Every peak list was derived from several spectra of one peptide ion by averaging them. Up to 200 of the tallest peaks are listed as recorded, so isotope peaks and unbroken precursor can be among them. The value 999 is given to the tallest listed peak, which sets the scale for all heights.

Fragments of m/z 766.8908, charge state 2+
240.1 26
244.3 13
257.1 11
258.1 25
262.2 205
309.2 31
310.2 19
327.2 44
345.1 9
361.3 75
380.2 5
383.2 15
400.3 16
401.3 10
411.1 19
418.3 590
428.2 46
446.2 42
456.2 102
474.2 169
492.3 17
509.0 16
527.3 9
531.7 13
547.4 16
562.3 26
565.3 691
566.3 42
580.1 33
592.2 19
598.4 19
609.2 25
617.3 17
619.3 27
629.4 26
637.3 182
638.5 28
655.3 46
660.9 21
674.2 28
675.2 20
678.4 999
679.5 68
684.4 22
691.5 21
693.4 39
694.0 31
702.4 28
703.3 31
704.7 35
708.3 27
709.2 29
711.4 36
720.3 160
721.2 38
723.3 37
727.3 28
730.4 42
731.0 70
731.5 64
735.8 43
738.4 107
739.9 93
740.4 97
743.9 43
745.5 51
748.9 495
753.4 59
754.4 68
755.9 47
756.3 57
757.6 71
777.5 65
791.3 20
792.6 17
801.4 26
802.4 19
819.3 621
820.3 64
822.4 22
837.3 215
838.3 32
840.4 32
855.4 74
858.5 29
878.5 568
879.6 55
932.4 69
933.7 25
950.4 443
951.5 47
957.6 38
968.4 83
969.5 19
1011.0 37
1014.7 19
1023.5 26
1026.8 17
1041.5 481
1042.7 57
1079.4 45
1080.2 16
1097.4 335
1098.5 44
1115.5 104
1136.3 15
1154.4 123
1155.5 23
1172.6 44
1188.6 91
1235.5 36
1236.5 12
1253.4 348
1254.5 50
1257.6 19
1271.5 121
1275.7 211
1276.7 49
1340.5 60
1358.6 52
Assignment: EQSFYTVLFGVSR
Conf.: 0.99
Molecular formula: C71H105N17O21
Monoisotopic mass: 1531.7671 Da
Matched intensity: 57%
Cleavages seen: 12 of 12
From protein: Probable citrate synthase, mitochondrial (cit1, Q10306)
Taxon: Schizosaccharomyces pombe
Stretches of unproven order: none
Ion assignments:
m/z 240.1: b2-H2O
m/z 258.1: b2
m/z 262.2: y2
m/z 327.2: b3-H2O
m/z 361.3: y3
m/z 418.3: y4
m/z 474.2: b4-H2O
m/z 565.3: y5
m/z 566.3: y5 13C
m/z 637.3: b5-H2O
m/z 655.3: b5
m/z 678.4: y6
m/z 679.5: y6 13C
m/z 702.4: y12++
m/z 738.4: b6-H2O
m/z 756.3: b6
m/z 777.5: y7
m/z 837.3: b7-H2O
m/z 855.4: b7
m/z 878.5: y8
m/z 879.6: y8 13C
m/z 950.4: b8-H2O
m/z 968.4: b8
m/z 969.5: b8 13C
m/z 1023.5: y9-H2O
m/z 1041.5: y9
m/z 1042.7: y9 13C
m/z 1115.5: b9
m/z 1154.4: b10-H2O
m/z 1172.6: b10
m/z 1188.6: y10
m/z 1271.5: b11
m/z 1275.7: y11
m/z 1276.7: y11 13C
m/z 1358.6: b12

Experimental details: Species of origin: Schizosaccharomyces pombe. Dissociation method: CID. MS2 resolution: low (0.5 m/z tolerance).